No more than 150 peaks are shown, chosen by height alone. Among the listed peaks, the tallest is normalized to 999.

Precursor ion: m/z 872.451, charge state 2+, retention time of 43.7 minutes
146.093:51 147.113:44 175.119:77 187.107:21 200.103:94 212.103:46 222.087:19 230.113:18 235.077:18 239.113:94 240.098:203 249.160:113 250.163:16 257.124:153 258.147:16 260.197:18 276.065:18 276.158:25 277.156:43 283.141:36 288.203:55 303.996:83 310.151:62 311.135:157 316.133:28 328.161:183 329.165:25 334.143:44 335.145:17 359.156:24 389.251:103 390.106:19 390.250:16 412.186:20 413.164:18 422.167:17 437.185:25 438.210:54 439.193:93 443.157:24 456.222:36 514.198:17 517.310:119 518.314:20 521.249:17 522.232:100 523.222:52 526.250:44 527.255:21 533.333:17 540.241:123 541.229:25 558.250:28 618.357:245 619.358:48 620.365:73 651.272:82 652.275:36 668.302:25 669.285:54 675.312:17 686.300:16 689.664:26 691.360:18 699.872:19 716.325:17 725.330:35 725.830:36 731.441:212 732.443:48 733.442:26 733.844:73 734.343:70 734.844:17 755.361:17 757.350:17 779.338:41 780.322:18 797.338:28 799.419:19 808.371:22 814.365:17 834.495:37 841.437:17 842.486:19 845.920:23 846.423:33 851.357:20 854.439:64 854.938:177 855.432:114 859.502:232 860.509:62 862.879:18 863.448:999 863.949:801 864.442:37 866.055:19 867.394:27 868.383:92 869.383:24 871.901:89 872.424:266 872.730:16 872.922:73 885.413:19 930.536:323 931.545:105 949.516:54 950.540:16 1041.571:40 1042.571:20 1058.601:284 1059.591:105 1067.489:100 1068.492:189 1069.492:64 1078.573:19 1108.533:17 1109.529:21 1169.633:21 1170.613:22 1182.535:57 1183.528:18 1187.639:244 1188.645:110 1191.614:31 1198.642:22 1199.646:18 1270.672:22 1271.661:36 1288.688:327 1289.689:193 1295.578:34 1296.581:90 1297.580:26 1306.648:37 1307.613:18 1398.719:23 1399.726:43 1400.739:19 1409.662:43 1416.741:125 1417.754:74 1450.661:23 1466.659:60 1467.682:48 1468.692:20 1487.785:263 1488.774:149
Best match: QQAQTEQAQLTQTLR
Certainty: very high, 99%
Other possibilities: n/a
Mods: none
Elemental formula: C71H122N24O27
Calculated monoisotopic mass: 1742.8911 Da
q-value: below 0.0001
Protein's organism: Bos taurus
Neutral mass: 1742.887 Da
Stretches of unproven order: none
Ion assignments: 863.448 precursor-H2O++, 863.949 precursor-H2O++ isotope, 1288.688 y11+, 930.536 y8+, 1058.601 y9+, 1487.785 y13+, 618.357 y5+, 1187.639 y10+, 859.502 y7+, 731.441 y6+, 240.098 b2-NH3+, 1289.689 y11+ isotope, 328.161 b3+, 311.135 b3-NH3+, 257.124 b2+, 1416.741 y12+, 540.241 b5-NH3+, 517.310 y4+, 1188.645 y10+ isotope, 931.545 y8+ isotope, 389.251 y3+, 239.113 b2-H2O+, 200.103 internal-QA, 439.193 b4-NH3+, 868.383 b8-NH3+, 175.119 y1+, 1417.754 y12+ isotope, 860.509 y7+ isotope, 310.151 b3-H2O+, 288.203 y2+, 438.210 b4-H2O+, 669.285 b6-NH3+, 732.443 y6+ isotope, 619.358 y5+ isotope, 212.103 internal-QT-H2O, 1399.726 y12-NH3+, 1041.571 y9-NH3+, 456.222 b4+, 1271.661 y11-NH3+, 797.338 b7-NH3+, 867.394 b8-H2O+, 733.442 y6+ 2nd isotope, 668.302 b6-H2O+, 329.165 b3+ isotope, 359.156 internal-QTE, 869.383 b8-NH3+ isotope, 1270.672 y11-H2O+, 1170.613 y10-NH3+, 1169.633 y10-H2O+, 1109.529 b10-NH3+, 518.314 y4+ isotope, 1042.571 y9-NH3+ isotope, 699.872 y12-H2O++, 799.419 y14-H2O++, 885.413 b8+, 1400.739 y12-NH3+ isotope, 230.113 internal-QT, 814.365 b7+, 1108.533 b10-H2O+

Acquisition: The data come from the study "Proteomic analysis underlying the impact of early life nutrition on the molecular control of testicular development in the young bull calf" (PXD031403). The sample comes from Bos taurus. The protease here was trypsin. Fragmentation by HCD; spectra measured on Q Exactive.